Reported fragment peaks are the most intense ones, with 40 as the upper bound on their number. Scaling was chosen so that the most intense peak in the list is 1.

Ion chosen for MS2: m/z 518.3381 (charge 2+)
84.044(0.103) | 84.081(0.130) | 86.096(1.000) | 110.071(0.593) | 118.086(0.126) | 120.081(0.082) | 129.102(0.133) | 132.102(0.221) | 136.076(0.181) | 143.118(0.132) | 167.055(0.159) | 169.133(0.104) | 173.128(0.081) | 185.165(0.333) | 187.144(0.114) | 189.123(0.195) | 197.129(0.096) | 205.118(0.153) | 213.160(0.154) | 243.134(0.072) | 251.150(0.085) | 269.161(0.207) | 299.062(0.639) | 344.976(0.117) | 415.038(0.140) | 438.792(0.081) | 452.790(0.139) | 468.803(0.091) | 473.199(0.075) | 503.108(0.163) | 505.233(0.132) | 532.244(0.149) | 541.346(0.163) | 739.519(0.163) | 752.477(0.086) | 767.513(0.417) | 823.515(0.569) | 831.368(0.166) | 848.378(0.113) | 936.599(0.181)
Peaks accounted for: y1 132.102, y2 269.161, y6 752.477, y7 823.515, y8 936.599, y8++ 468.803, b2 213.160, b5 541.346, b7 767.513, b8++ 452.790, y2-H2O 251.150, a2 185.165, a7 739.519, immonium L/I 86.096, immonium H 110.071
Plausible peptides:
1. VLATRILHL [near certain, 99%]
Mods: none
Molecular formula: C48H86N14O11
Calculated monoisotopic mass: 1034.6600 Da
Intensity explained: 55%
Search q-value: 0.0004
Protein: Coatomer subunit gamma-1 (COPG1, Q9Y678)
Organism: Homo sapiens
Order not fixed by the main ion series: T4-R5

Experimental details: The sample analysed here came from Homo sapiens. Recorded for this sample: run type: fraction series; strain: SK-N-MC expressing HLA-A*02:01; material: cells; health: Ewing sarcoma; treatment: interferon gamma; dose: 100 IU/mL; time: 24 h; extract: HLA class I peptides (bb7.2 immunoprecipitation); fraction: 7. Enzyme: none (no digestion step). Instrument = Orbitrap Fusion; fragmentation = HCD.